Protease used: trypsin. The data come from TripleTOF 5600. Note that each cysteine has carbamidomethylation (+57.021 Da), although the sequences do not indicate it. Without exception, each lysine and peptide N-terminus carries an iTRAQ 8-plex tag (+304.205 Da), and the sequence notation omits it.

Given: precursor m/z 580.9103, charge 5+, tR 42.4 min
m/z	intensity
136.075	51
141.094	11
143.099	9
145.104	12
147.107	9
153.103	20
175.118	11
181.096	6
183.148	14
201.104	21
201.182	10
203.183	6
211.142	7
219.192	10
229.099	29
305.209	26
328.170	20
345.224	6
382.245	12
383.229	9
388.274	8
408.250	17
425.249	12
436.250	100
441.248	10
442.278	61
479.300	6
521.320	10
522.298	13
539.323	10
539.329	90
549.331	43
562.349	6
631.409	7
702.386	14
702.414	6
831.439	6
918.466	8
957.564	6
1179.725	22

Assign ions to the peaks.
Imm-Y = 136.075 | y1 = 175.118 | int(IP-CO) = 183.148 | int(PM-CO) = 201.104 | int(IP) = 211.142 | int(PM) = 229.099 | intact tag = 305.209 | int(PMV) = 328.170 | y3 = 345.224 | a1 = 408.250 | y4-NH3 = 425.249 | b1 = 436.250 | y4 = 442.278 | y5-NH3 = 522.298 | y5 = 539.329 | b2 = 549.331 | int(PTK) = 631.409 | y6 = 702.386 | y7 = 831.439 | y8 = 918.466 | b5 = 1179.725

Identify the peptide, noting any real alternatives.
MIPTKPMVVETFSEYPPLGR (high)

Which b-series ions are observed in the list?
b1, b2 and b5.

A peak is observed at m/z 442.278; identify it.
Ion y4 is the peak at m/z 442.278: the last 4 residues (PLGR), charge 1+.

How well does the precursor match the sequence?
The expected m/z is 580.9233, making the error -22.4 ppm.